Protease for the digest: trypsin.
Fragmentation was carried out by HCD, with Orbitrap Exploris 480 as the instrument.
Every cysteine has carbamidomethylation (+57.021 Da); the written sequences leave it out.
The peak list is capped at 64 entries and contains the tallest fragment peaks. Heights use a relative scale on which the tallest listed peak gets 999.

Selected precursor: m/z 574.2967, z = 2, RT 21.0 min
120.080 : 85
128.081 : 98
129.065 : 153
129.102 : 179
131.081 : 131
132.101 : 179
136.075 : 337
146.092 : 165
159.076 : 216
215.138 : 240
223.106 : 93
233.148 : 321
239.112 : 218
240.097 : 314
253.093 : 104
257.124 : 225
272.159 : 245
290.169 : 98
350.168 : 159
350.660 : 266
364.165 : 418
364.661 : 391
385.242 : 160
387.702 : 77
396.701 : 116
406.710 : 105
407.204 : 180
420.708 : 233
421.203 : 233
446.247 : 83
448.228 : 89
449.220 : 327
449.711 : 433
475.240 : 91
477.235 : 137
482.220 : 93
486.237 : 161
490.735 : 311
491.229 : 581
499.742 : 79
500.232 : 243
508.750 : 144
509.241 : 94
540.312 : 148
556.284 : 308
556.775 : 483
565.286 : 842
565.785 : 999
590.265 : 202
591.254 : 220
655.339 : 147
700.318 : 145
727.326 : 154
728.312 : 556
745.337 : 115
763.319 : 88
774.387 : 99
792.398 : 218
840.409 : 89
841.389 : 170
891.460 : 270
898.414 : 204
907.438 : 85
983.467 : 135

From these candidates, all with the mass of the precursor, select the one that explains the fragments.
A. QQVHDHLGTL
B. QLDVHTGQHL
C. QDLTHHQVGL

Option A. The b and y ions that match come to 11 for A, 2 for B and 2 for C.

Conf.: 0.99
Interpreted peaks: 132.101 y1, 233.148 y2, 290.169 y3, 540.312 y5, 655.339 y6, 792.398 y7, 396.701 y7++, 891.460 y8, 257.124 b2, 745.337 b6, 508.750 b9++, 215.138 y2-H2O, 272.159 y3-H2O, 385.242 y4-H2O, 774.387 y7-H2O, 387.702 y7-H2O++, 239.112 b2-H2O, 240.097 b2-NH3, 475.240 b4-H2O, 590.265 b5-H2O, 591.254 b5-NH3, 727.326 b6-H2O, 728.312 b6-NH3, 364.165 b6-H2O++, 364.661 b6-NH3++, 840.409 b7-H2O, 841.389 b7-NH3, 420.708 b7-H2O++, 421.203 b7-NH3++, 898.414 b8-NH3, 449.220 b8-H2O++, 449.711 b8-NH3++, 499.742 b9-H2O++, 500.232 b9-NH3++, 565.286 p-H2O++, 565.785 p-NH3++, 131.081 int(GT-CO), 159.076 int(GT), 253.093 int(HD)